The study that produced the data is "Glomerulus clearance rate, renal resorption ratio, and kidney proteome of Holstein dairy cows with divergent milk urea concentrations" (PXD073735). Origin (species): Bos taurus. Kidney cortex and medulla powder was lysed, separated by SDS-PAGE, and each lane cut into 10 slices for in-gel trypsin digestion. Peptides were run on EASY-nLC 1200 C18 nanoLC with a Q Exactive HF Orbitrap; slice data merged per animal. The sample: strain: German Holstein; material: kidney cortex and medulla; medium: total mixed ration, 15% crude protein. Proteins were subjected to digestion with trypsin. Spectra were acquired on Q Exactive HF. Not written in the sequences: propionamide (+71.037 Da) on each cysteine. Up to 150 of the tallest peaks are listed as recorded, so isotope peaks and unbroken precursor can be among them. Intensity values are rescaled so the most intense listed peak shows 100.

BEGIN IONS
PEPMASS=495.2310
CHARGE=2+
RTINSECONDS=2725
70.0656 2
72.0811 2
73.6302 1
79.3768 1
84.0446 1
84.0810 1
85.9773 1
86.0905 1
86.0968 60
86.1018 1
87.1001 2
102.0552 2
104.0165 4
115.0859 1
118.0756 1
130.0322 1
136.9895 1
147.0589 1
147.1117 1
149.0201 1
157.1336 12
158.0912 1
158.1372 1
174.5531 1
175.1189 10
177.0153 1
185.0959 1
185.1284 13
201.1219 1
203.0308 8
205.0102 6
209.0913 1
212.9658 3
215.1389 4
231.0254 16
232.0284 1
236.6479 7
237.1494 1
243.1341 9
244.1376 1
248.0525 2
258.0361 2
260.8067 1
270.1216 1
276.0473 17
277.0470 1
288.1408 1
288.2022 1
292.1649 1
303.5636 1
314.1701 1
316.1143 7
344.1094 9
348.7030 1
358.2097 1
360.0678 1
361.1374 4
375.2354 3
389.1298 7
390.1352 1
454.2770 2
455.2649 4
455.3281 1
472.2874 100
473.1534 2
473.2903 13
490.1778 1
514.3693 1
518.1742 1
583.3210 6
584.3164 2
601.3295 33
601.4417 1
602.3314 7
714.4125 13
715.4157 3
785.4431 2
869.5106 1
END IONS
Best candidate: ADDSEPTVR
Est. probability: 98%
Other candidates: n/a
PTMs: none; Elemental formula: C39H64N12O18; Precursor error: +1.3 ppm; Cleavages seen: 4 of 8; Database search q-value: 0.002; Protein match: Protein phosphatase 4 regulatory subunit 1 (PPP4R1, A0AAA9T691); Position in protein: 112-120; Peptide ends: one end was not made by the enzyme; Order taken from the database: A1-S4, T7-V8
Annotation: 175.1189 is y1 | 375.2354 is y3 | 472.2874 is y4 | 236.6479 is y4^2+ | 601.3295 is y5 | 389.1298 is b4 | 518.1742 is b5 | 158.0912 is y1-NH3 | 358.2097 is y3-NH3 | 454.2770 is y4-H2O | 455.2649 is y4-NH3 | 583.3210 is y5-H2O | 292.1649 is y5-H2O^2+ | 361.1374 is a4 | 490.1778 is a5 | 201.1219 is TV internal | 70.0656 is imm. P | 72.0811 is imm. V | 84.0446 is imm. E-H2O | 102.0552 is imm. E | 237.1494 is y4^2+ M+1 | 390.1352 is b4 M+1 | 473.2903 is y4 M+1 | 602.3314 is y5 M+1